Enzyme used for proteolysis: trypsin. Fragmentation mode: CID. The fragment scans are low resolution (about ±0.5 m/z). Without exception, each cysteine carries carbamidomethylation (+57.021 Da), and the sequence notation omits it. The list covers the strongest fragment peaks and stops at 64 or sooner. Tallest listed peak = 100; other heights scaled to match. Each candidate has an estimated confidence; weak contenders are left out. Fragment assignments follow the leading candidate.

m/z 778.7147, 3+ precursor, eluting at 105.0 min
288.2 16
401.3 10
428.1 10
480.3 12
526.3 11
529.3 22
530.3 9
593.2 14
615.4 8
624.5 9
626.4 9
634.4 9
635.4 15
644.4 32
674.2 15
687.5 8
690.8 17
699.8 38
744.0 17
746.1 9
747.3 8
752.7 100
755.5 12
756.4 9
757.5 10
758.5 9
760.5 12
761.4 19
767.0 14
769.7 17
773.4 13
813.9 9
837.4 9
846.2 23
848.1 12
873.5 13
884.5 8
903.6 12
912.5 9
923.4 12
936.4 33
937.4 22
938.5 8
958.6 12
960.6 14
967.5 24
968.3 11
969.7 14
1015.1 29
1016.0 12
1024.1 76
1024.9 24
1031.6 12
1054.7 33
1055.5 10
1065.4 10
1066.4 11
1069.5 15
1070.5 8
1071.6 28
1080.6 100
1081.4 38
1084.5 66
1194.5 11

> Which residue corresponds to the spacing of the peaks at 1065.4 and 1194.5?
Subtraction gives 129.1, which matches the residue mass of glutamate (E) (129.0).

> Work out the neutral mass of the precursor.
That works out to 2333.122 Da: (m/z − 1.00728) × 3.

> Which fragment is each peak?
- 288.2: y2
- 401.3: y3
- 428.1: b7(2+)
- 526.3: b9-H2O(2+)
- 529.3: y4
- 530.3: y4 iso1
- 626.4: y5-H2O or b11-H2O(2+)
- 635.4: b11(2+)
- 644.4: y5
- 690.8: b12-H2O(2+)
- 699.8: b12(2+)
- 773.4: y6
- 846.2: b14(2+)
- 903.6: b15(2+)
- 936.4: y7
- 937.4: y7 iso1
- 967.5: b16(2+)
- 1015.1: b17-H2O(2+)
- 1024.1: b17(2+)
- 1054.7: y17(2+)
- 1065.4: y8
- 1069.5: b9
- 1070.5: b9 iso1
- 1071.6: b18-H2O(2+)
- 1080.6: b18(2+)
- 1194.5: y9

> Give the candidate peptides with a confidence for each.
LLTHTCETIAEEYEDQIIR 99%

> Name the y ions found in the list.
y2, y3, y4, y5, y6, y7, y8, y9 and y17.

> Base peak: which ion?
At m/z 1080.6 the ion is b18(2+), which denotes the first 18 residues (LLTHTCETIAEEYEDQII), charge 2+.